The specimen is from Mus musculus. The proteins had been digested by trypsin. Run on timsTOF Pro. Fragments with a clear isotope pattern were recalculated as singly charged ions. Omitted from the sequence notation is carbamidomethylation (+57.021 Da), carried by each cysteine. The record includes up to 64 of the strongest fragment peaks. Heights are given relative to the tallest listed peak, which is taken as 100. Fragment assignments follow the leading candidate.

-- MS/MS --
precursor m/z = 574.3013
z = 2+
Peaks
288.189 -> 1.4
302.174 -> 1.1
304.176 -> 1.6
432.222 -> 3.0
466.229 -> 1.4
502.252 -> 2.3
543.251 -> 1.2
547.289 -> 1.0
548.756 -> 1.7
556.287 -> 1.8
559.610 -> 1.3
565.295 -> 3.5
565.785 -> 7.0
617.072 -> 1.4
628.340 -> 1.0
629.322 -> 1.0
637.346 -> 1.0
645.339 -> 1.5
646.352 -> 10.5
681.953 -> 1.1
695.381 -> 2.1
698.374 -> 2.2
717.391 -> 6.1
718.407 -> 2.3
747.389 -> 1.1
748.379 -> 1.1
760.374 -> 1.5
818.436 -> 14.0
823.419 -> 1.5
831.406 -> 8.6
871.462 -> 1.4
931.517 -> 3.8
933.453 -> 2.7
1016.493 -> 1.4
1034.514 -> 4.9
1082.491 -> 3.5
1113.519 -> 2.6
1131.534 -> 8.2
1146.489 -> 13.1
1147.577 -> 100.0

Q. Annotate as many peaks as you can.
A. y3 +EQR (432.22), y4 +K(hib) (646.35), y5 +A (717.39), y6 +T (818.44), y7 +L (931.52), b5 (502.25), y4-H2O (628.34), y4-NH3 (629.32), b6-H2O (698.37), a3 (302.17), parent-H2O^2 (565.30), parent-NH3^2 (565.79)

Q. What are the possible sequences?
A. ESLTAK(hib)EQR
ID confidence: 90%

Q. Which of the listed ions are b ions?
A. b5.

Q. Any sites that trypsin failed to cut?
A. None were missed.